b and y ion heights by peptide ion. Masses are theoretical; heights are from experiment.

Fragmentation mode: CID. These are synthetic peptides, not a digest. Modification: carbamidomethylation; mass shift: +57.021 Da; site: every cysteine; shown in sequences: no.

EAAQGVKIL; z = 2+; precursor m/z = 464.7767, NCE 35
<peaks>
132.102=3 = y1+
201.087=6 = b2+
245.186=28 = y2+
272.124=5 = b3+
329.218=8 = y6++
342.687=3 = b7++
364.737=13 = y7++
373.281=100 = y3+
399.229=30 = b8++
400.183=22 = b4+
457.204=1 = b5+
472.349=6 = y4+
529.371=61 = y5+
556.273=25 = b6+
657.429=12 = y6+
684.367=23 = b7+
728.466=13 = y7+
797.452=39 = b8+
799.504=1 = y8+
</peaks>

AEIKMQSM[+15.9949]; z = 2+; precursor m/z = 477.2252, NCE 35
<peaks>
166.053=11 = y1+
201.087=50 = b2+
253.085=31 = y2+
314.171=17 = b3+
377.185=13 = y6++
381.144=5 = y3+
394.702=2 = b7++
442.266=11 = b4+
512.184=15 = y4+
573.307=7 = b5+
640.279=55 = y5+
701.365=37 = b6+
753.363=100 = y6+
788.397=18 = b7+
</peaks>

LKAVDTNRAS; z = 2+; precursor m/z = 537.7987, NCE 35
<peaks>
242.186=20 = b2+
313.223=7 = b3+
381.691=2 = y7++
412.292=6 = b4+
417.209=5 = y8++
447.231=4 = y4+
449.759=5 = b8++
481.257=25 = y9++
485.277=22 = b9++
527.319=13 = b5+
548.279=27 = y5+
628.366=2 = b6+
663.306=29 = y6+
742.409=1 = b7+
762.374=32 = y7+
833.411=100 = y8+
</peaks>

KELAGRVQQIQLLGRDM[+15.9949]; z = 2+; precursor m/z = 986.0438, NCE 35
<peaks>
846.007=9 = b15++
848.429=6 = y7+
857.475=19 = y15++
903.521=100 = b16++
921.996=9 = y16++
</peaks>

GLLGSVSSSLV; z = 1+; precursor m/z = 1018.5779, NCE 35
<peaks>
428.250=2 = b5+
492.266=7 = y5+
527.319=12 = b6+
591.335=8 = y6+
614.351=7 = b7+
678.367=3 = y7+
701.383=8 = b8+
735.388=12 = y8+
788.415=33 = b9+
848.472=37 = y9+
901.499=100 = b10+
</peaks>

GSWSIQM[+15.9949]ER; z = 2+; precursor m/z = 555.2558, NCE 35
<peaks>
175.119=7 = y1+
304.162=13 = y2+
331.140=4 = b3+
418.172=11 = b4+
451.197=33 = y3+
483.229=80 = y7++
526.745=87 = y8++
531.256=31 = b5+
579.255=91 = y4+
659.315=11 = b6+
692.340=42 = y5+
779.372=100 = y6+
806.350=9 = b7+
935.393=9 = b8+
965.451=2 = y7+
</peaks>

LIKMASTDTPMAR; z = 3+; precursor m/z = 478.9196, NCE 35
<peaks>
175.119=7 = y1+
227.175=41 = b2+
237.628=54 = y4++
246.156=7 = y2+
279.178=4 = b5++
288.152=24 = y5++
345.666=4 = y6++
355.270=9 = b3+
373.217=11 = b7++
377.197=17 = y3+
396.189=4 = y7++
430.731=48 = b8++
439.705=9 = y8++
474.249=65 = y4+
475.224=7 = y9++
486.311=2 = b4+
529.781=4 = b10++
540.744=2 = y10++
557.348=13 = b5+
575.297=26 = y5+
604.792=100 = y11++
630.820=2 = b12++
644.380=11 = b6+
661.334=9 = y12++
690.324=17 = y6+
745.428=9 = b7+
860.455=11 = b8+
961.502=15 = b9+
</peaks>

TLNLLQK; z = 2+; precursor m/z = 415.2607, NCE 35
<peaks>
147.113=2 = y1+
215.139=27 = b2+
275.171=3 = y2+
329.182=3 = b3+
364.737=2 = y6++
388.255=6 = y3+
442.266=3 = b4+
501.340=7 = y4+
555.350=3 = b5+
615.382=100 = y5+
683.409=4 = b6+
728.466=2 = y6+
</peaks>

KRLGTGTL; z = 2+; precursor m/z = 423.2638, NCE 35
<peaks>
132.102=10 = y1+
233.150=19 = y2+
285.203=33 = b2+
290.171=10 = y3+
307.193=5 = b6++
357.716=100 = b7++
359.216=10 = y7++
391.219=43 = y4+
398.287=14 = b3+
448.240=5 = y5+
455.309=14 = b4+
556.357=14 = b5+
561.324=29 = y6+
613.378=24 = b6+
714.426=19 = b7+
717.425=24 = y7+
</peaks>

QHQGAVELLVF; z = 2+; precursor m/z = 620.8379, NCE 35
<peaks>
265.155=9 = y2+
266.125=2 = b2+
378.239=1 = y3+
432.222=11 = b8++
488.764=65 = b9++
491.323=2 = y4+
522.242=1 = b5+
538.298=100 = b10++
750.353=3 = b7+
847.492=3 = y8+
863.437=6 = b8+
976.521=26 = b9+
1075.589=3 = b10+
</peaks>

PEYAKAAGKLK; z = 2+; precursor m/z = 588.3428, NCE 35
<peaks>
227.103=42 = b2+
258.679=2 = y5++
260.197=17 = y2+
294.197=1 = y6++
295.153=2 = b5++
358.245=8 = y7++
388.292=10 = y3+
390.166=39 = b3+
393.763=4 = y8++
445.313=23 = y4+
458.748=19 = b9++
461.203=38 = b4+
475.295=100 = y9++
515.290=81 = b10++
516.350=48 = y5+
539.816=27 = y10++
660.335=21 = b6+
715.482=55 = y7+
731.372=24 = b7+
786.520=52 = y8+
788.394=17 = b8+
916.489=40 = b9+
949.583=97 = y9+
1029.573=49 = b10+
1078.625=9 = y10+
</peaks>

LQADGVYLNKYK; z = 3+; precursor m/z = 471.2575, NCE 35
<peaks>
242.150=9 = b2+
313.187=1 = b3+
414.734=3 = y6++
492.779=5 = y8++
550.293=6 = y9++
552.314=2 = y4+
584.304=1 = b6+
585.811=100 = y10++
649.841=21 = y11++
665.398=1 = y5+
828.461=2 = y6+
</peaks>

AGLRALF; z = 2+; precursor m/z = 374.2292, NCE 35
<peaks>
129.066=2 = b2+
166.086=55 = y1+
242.150=2 = b3+
279.170=5 = y2+
291.690=12 = b6++
310.200=3 = y5++
338.711=2 = y6++
350.207=2 = y3+
398.251=6 = b4+
469.288=6 = b5+
506.309=6 = y4+
582.372=100 = b6+
619.393=9 = y5+
676.414=5 = y6+
</peaks>

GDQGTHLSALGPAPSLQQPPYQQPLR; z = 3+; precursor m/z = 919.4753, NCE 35
<peaks>
385.256=8 = y3+
451.248=1 = y7++
499.775=29 = y8++
513.314=7 = y4+
603.299=3 = b13++
627.833=2 = y10++
641.373=7 = y5+
651.826=2 = b14++
684.375=2 = y11++
695.341=1 = b15++
709.326=2 = b7+
751.884=7 = b16++
776.418=44 = y13++
796.358=2 = b8+
804.436=2 = y6+
815.913=12 = b17++
860.462=7 = y15++
867.396=5 = b9+
879.942=100 = b18++
888.973=29 = y16++
901.489=11 = y7+
945.515=4 = y17++
980.480=23 = b10+
981.034=11 = y18++
998.542=96 = y8+
1024.550=2 = y19++
1037.501=6 = b11+
1058.526=3 = b21++
1122.556=9 = b22++
1126.600=12 = y9+
1186.585=19 = b23++
1205.591=29 = b13+
1254.659=8 = y10+
1291.654=5 = b25++
1292.685=3 = y24++
1389.676=2 = b15+
1502.760=3 = b16+
1551.828=4 = y13+
1630.818=3 = b17+
1758.877=10 = b18+
</peaks>